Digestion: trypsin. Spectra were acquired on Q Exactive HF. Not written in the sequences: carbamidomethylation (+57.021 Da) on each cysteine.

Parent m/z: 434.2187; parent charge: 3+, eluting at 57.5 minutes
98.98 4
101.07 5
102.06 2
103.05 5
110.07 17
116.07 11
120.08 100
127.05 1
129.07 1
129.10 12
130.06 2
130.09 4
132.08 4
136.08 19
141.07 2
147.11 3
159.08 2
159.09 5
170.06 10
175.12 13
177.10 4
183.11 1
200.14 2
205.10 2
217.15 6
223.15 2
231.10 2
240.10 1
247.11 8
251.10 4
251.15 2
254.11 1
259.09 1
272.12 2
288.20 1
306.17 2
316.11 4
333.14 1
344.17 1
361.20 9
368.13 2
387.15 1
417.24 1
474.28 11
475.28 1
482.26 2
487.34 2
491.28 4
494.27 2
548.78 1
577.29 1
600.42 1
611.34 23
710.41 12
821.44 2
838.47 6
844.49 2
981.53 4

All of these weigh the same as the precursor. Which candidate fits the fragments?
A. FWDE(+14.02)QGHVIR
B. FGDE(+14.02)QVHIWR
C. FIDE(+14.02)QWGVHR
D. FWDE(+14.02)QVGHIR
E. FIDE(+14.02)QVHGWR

B. The b and y ions that match come to 3 for A, 11 for B, 2 for C, 3 for D and 3 for E.

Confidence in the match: very likely
Peak identities: 120.08 is F immonium | 611.34 is y4 | 110.07 is H immonium | 175.12 is y1 | 710.41 is y5 | 474.28 is y3 | 361.20 is y2 | 838.47 is y6 | 159.09 is W immonium | 101.07 is Q immonium | 316.11 is GDE(+14.02) internal | 177.10 is a2 | 981.53 is y7 | 231.10 is DE(+14.02)-CO internal | 821.44 is y6-NH3 | 205.10 is b2 | 306.17 is y4++ | 272.12 is E(+14.02)Q internal | 251.15 is HI internal | 482.26 is y7-H2O++ | 223.15 is HI-CO internal | 259.09 is DE(+14.02) internal | 548.78 is y8++ | 344.17 is y2-NH3 | 387.15 is DE(+14.02)Q internal | 254.11 is E(+14.02)Q-H2O internal | 577.29 is y9++